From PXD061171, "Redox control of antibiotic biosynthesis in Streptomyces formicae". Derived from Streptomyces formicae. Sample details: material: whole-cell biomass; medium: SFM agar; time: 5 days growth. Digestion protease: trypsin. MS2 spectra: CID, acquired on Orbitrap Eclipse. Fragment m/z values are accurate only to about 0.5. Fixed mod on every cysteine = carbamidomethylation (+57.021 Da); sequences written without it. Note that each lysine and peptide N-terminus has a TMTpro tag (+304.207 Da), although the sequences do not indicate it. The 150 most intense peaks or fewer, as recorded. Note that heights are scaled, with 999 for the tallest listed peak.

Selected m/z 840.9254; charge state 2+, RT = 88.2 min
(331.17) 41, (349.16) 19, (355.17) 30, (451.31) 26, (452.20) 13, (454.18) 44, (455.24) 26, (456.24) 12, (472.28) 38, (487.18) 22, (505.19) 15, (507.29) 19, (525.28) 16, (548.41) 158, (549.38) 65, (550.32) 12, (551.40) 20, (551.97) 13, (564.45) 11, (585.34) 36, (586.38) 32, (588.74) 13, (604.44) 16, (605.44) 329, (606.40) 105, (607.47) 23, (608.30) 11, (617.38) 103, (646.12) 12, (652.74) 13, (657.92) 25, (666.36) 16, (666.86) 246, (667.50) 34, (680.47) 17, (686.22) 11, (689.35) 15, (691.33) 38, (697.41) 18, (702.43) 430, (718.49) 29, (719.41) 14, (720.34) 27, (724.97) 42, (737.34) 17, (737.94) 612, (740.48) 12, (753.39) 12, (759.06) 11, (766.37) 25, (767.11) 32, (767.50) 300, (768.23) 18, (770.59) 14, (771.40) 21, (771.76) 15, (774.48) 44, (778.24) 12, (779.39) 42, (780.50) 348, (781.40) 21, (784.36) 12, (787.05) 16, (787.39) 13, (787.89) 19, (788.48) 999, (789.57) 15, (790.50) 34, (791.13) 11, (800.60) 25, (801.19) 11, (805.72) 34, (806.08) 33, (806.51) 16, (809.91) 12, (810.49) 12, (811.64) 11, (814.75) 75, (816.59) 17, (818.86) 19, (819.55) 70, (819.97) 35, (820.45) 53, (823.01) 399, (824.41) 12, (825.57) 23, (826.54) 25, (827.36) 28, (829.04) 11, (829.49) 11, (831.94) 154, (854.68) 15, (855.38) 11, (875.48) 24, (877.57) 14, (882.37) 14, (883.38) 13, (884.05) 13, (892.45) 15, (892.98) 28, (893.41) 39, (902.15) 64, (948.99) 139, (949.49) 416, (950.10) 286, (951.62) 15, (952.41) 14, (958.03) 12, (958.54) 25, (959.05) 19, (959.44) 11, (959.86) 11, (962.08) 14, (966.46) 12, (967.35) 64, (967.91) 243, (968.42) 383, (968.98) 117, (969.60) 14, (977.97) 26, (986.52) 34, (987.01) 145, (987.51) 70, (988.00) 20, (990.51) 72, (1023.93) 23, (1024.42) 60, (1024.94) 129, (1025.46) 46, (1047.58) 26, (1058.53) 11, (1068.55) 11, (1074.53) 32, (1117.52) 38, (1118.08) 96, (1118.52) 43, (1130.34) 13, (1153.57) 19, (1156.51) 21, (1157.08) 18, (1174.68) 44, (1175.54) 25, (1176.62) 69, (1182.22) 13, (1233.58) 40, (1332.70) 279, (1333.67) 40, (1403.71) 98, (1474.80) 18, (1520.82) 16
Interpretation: FVEFYGEGVAATS [very likely, 90%]
Mods: only the fixed ones
Formula: C72[13C]7H114N14[15N]2O24
Precursor mass error: -0.3 ppm
Bonds covered: 7 of 12
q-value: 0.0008
Observed mass: 1679.836 Da
Termini: one end was not made by the enzyme
Order not fixed by the main ion series: F1-F4, A11-S13
Labelled peaks:
- 331.17: y4-H2O+
- 487.18: y6-H2O+
- 691.33: y8+
- 827.36: b4+
- 831.94: precursor-H2O++
- 990.51: b5+
- 1047.58: b6+
- 1176.62: b7+
- 1233.58: b8+
- 1332.70: b9+
- 1333.67: b9+ M+1
- 1403.71: b10+